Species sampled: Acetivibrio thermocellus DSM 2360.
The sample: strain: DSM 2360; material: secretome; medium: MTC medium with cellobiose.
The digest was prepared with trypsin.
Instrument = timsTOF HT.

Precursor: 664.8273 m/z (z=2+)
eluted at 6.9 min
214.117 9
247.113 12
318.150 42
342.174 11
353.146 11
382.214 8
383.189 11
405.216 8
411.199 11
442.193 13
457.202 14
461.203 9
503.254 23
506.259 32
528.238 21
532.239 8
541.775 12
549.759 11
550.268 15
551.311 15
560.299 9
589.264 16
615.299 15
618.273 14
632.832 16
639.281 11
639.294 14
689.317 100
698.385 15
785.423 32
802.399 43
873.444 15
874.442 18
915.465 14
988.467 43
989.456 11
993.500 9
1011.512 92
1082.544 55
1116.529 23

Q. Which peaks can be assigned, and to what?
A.
247.11: b2
318.15: b3
405.22: QYL internal
461.20: PESF internal
506.26: y8++
541.78: y9++
551.31: y4
589.26: PESFQ internal
615.30: y10++
632.83: precursor-CH4SO++
698.39: y5
785.42: y6
993.50: y8-H2O
1011.51: y8
1082.54: y9

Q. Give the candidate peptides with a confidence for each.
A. VM(+15.99)APESFQYLK, probability 99%

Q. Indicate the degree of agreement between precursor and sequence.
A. Against the calculated m/z of 664.8314, the error is -6.2 ppm.

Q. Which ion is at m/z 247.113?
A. Ion b2 is the peak at m/z 247.113: the first 2 residues (VM), charge 1+.

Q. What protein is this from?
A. Carbohydrate binding family 6 (Cthe_3012, A3DJS9), residues 199 to 209.